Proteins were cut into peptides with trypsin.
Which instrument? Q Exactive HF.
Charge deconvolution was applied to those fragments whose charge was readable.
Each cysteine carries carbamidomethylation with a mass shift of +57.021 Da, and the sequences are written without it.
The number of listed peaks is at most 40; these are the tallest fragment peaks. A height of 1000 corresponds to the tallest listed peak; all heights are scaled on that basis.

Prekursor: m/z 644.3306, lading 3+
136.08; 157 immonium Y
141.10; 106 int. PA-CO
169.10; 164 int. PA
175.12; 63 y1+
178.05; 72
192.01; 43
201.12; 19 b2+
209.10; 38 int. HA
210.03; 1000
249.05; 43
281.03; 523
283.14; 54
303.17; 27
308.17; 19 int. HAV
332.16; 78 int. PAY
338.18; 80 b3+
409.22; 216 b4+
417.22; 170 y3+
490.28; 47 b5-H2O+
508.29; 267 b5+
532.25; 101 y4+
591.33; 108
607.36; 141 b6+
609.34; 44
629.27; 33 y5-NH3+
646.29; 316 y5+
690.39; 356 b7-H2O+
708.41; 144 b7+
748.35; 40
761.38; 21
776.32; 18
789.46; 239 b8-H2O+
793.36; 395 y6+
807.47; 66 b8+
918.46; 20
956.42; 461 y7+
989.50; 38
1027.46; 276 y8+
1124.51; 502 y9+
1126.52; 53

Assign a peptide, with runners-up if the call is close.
{"VTHAVVTVPAYFNDNQR": "99%"}